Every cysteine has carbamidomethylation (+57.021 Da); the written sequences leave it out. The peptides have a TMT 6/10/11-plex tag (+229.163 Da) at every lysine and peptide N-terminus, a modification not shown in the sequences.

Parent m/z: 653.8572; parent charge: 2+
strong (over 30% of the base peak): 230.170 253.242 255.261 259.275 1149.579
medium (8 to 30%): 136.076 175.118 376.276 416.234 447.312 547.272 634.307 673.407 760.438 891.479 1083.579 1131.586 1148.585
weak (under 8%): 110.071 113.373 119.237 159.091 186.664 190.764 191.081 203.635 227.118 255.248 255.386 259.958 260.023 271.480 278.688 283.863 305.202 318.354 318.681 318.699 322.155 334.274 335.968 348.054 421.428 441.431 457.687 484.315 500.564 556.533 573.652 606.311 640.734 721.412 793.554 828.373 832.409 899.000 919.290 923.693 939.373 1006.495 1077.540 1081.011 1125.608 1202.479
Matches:
* ADMSPEAK (confident, 99%)
Modified residues: only the fixed ones; Formula: C50[13C]8H97N11[15N]2O18S; Monoisotopic mass: 1305.7004 Da; Precursor error: -0.4 ppm; Intensity explained: 21%; From protein: Mitochondrial import receptor subunit TOM7 homolog (MGAL_10B007197, A0A8B6HJA4); Taxon: Mytilus galloprovincialis; Stretches of unproven order: A1-D2, P5-E6
Identified fragments:
230.170,cleaved tag
376.276,y1
416.234,b2
447.312,y2
547.272,b3
606.311,a4
634.307,b4
673.407,y4
760.438,y5
891.479,y6

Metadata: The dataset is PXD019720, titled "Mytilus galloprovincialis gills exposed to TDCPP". The sample comes from Mytilus galloprovincialis. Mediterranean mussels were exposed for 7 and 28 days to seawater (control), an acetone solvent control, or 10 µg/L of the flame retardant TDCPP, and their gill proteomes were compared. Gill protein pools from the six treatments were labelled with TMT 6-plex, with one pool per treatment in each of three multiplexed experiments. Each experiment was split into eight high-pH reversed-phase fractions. The sample: run type: fraction series; material: gills; mixed conditions: control, solvent control (acetone) and TDCPP 10 µg/L at 7 and 28 days; extract: high pH reversed-phase peptide fraction; fraction: fraction 3. Cleavage enzyme: trypsin. Instrument: LTQ Orbitrap Elite.